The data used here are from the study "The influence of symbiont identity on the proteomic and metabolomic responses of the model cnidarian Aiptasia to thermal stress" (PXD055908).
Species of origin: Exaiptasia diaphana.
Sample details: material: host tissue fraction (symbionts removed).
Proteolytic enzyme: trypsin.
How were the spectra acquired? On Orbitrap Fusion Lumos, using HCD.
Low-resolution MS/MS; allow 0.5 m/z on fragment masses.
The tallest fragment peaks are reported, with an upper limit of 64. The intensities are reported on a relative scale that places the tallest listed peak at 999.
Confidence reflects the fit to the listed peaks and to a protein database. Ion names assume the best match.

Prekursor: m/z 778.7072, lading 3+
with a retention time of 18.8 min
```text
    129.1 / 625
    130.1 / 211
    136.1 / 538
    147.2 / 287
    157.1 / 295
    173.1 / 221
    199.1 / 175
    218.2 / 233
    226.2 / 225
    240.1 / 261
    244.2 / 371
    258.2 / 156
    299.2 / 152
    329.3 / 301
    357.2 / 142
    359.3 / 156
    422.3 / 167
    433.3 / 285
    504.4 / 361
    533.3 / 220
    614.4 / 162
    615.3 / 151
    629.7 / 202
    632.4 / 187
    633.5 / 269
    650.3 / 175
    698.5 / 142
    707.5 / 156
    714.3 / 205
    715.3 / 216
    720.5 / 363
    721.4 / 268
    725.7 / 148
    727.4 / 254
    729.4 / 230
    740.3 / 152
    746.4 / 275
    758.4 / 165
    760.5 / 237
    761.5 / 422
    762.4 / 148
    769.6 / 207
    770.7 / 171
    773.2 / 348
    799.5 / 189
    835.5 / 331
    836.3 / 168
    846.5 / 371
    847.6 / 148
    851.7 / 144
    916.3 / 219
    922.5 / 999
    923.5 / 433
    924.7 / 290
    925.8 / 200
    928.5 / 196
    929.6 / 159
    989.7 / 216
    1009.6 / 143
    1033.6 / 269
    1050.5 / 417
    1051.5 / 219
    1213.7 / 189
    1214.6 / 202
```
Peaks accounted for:
y9	922.5
a2 or y1-18	129.1
imm. Y	136.1
y9+i	923.5
y10	1050.5
b3	244.2
y7	720.5
y5	504.4
y8	835.5
y3-17 or a4	329.3
b2	157.1
y1	147.2
y4	433.3
y6	633.5
y2	218.2
b7	729.4
b3-18	226.2
y10+i	1051.5
y17(2+)	989.7
y11	1213.7
y8+i	836.3
b6	614.4
b15(2+)	851.7
b4	357.2
Proposed sequence: VGSIEKDKTYYQSDSEASQAK
Posterior probability: 99%
Molecular formula: C99H156N26O39 | Theoretical neutral mass: 2333.1023 Da | Error: -1.1 ppm | Intensity explained: 48% | Bond coverage: 15 of 20 | Source protein: Uncharacterized protein (A0A913XQA7) | Residues: 906-926